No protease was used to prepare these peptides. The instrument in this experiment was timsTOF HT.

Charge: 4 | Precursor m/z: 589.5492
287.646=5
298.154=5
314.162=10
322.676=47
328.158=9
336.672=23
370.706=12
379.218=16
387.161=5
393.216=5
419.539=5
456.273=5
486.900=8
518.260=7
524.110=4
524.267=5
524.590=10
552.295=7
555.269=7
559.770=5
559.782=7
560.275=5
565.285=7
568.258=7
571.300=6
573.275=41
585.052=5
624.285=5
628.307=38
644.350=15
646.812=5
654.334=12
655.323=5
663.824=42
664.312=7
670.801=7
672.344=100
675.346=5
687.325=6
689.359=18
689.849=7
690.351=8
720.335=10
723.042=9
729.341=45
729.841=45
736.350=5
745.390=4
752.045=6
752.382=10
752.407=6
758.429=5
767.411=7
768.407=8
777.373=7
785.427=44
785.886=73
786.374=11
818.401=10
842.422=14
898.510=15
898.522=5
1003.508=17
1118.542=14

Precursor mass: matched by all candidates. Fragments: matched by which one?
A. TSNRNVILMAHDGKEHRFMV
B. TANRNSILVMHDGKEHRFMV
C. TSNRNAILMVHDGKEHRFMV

Answer: A (TSNRNVILMAHDGKEHRFMV).

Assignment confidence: confident
Fragment matches:
mz,ion
328.158,b6-NH3++
336.672,b6++
393.216,b7++
524.267,y13+++
552.295,y4+
555.269,b5-H2O+
559.770,y9++
560.275,y9++ 13C
573.275,b5+
585.052,precursor-H2O++++
628.307,y10++
644.350,a6+
654.334,b6-H2O+
655.323,b6-NH3+
663.824,y11++
672.344,b6+
689.359,y5+
720.335,y12-H2O++
723.042,y18+++
729.341,y12++
729.841,y12++ 13C
752.045,y19+++
752.382,y19+++ 13C
767.411,b7-H2O+
768.407,b7-NH3+
777.373,y13-NH3++
785.427,b7+
785.886,y13++
818.401,y6+
842.422,y14++
898.510,b8+
1003.508,y8+
1118.542,y9+